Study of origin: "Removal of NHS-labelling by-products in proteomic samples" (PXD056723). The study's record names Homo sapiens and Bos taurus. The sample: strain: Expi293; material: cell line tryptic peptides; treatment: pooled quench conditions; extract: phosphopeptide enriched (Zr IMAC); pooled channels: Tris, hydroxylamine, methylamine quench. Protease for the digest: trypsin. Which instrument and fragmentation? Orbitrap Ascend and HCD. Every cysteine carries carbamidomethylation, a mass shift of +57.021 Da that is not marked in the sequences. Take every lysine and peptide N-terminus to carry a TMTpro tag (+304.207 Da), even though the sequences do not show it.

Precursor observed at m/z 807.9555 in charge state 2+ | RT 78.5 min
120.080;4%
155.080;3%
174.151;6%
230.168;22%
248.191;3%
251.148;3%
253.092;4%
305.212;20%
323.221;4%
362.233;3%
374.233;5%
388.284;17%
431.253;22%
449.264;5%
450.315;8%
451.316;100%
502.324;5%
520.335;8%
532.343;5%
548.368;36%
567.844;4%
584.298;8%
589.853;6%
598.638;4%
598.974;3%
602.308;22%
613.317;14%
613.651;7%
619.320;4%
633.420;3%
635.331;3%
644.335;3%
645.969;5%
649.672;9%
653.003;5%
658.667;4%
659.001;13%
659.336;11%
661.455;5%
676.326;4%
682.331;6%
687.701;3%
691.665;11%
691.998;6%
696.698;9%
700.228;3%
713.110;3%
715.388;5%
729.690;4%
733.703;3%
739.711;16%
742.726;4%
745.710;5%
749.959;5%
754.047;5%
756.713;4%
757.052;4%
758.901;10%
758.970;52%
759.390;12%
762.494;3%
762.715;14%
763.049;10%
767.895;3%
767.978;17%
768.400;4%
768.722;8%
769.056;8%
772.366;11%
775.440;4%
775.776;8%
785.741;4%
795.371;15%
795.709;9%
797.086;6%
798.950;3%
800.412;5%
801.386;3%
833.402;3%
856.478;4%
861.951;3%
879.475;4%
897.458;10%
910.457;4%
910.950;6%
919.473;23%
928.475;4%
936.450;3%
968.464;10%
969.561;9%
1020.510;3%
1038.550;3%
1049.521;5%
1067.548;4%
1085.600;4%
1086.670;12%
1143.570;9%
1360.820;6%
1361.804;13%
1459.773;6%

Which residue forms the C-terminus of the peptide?
Residue: lysine (K).

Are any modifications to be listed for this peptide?
Yes; phosphorylation on S2.

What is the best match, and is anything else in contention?
GS[+79.9663]PNLTLPK
Chance of being right: 0.99

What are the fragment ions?
451.316 y1 | 548.368 y2 | 661.455 y3 | 762.494 y4 | 1086.670 y7 | 362.233 b1 | 1067.548 b7 | 431.253 b2-H3PO4 | 856.478 b6-H3PO4 | 936.450 b6-H2O | 969.561 b7-H3PO4 | 1049.521 b7-H2O | 758.970 precursor-H3PO4++ | 798.950 precursor-H2O++ | 305.212 tag ion

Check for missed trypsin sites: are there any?
No missed cleavages.

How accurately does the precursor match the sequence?
Calc. m/z 807.9592, error -4.6 ppm.

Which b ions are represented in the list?
b1 and b7.